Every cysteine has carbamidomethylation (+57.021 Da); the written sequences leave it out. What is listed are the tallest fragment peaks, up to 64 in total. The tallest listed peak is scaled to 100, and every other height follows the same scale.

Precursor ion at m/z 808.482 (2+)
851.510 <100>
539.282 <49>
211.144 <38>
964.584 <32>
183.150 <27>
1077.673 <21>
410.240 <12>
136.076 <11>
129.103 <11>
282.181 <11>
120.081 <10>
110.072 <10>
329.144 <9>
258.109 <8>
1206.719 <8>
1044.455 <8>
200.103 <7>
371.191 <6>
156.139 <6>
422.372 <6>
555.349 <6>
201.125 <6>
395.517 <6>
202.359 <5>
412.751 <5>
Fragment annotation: {"a2": 183.150, "int AQ": 200.103, "b2": 211.144, "int QE": 258.109, "b3": 282.181, "int AQE": 329.144, "int QEI": 371.191, "b4": 410.240, "b5": 539.282, "y8": 851.510, "y9": 964.584, "y10": 1077.673, "y11": 1206.719}
Peptide: [+26.0157]-ALAQEILPQAPIAVR
Match probability: 0.40

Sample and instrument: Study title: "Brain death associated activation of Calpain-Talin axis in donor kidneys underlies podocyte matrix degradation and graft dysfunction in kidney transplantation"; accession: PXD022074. Sample source (organism): Homo sapiens. Experimental condition: run type: fraction series; material: kidney cortex biopsy, pooled; fraction: gel slice 17. The protein sample was treated with trypsin for digestion. These spectra were measured on Q Exactive HF.